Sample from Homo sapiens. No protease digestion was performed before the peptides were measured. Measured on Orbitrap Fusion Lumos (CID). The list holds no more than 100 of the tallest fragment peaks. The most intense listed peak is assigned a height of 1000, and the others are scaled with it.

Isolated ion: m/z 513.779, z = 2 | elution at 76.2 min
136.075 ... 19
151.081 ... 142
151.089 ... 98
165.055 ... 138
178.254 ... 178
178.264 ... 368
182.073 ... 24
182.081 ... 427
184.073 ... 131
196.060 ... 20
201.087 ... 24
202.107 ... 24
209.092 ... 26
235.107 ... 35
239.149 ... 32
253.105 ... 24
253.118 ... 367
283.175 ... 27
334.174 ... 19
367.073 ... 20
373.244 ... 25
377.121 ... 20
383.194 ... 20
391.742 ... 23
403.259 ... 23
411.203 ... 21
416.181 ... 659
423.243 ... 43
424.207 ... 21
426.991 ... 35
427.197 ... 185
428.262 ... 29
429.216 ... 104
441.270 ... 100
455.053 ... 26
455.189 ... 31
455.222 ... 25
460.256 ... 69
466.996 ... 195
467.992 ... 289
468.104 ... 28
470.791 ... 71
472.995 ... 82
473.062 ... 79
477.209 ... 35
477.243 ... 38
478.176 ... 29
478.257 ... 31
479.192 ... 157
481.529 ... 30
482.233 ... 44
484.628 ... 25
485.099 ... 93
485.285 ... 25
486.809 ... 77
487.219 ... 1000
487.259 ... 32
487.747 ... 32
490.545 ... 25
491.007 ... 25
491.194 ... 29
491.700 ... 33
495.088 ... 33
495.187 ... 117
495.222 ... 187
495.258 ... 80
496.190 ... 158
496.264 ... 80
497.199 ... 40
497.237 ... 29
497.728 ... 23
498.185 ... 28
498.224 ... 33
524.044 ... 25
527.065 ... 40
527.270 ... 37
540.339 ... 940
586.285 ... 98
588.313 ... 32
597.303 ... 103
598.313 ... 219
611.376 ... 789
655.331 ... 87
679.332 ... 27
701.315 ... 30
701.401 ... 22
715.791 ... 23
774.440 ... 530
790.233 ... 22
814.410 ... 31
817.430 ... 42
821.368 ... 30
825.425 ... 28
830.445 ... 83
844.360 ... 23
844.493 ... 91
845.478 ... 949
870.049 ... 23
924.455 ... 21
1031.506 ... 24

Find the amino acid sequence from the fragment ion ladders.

Precursor at m/z 513.779 and 2+, hence neutral mass 1025.543 Da.

y ladder (C-terminus first), start = water + proton (19.018):
y1 182.081: +163.063 = Y
y2 253.118: +71.037 = A
y3 416.181: +163.063 = Y
y4 487.219: +71.038 = A
y5 586.285: +99.066 = V
y6 701.315: +115.030 = D
Delta (MH+ - last y): 325.24 = a gap, left open

From the N-terminus, the b series, with one proton (1.007) as its origin:
b ion 441.270: +440.263 = a gap, left open
b ion 540.339: +99.069 = V
b ion 611.376: +71.037 = A
b ion 774.440: +163.064 = Y
b ion 845.478: +71.038 = A
(MH+ - H2O) less the final b ion: 163.06 = Y

Reading, N- to C-terminus: [gap 325.24]DVAYAY (unresolved stretches are given as masses).

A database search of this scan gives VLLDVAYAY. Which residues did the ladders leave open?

The gap of 325.24 is VLL, calculated 325.237.
Total: 1025.543 Da calculated, 1025.543 Da from the precursor.

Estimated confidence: 99%
Interpreted peaks: 136.075 is Imm-Y, 182.081 is y(1), 235.107 is y(2)-18, 253.118 is y(2), 334.174 is int(VAY), 416.181 is y(3), 441.270 is b(4), 487.219 is y(4), 540.339 is b(5), 586.285 is y(5), 611.376 is b(6), 701.315 is y(6), 774.440 is b(7), 845.478 is b(8)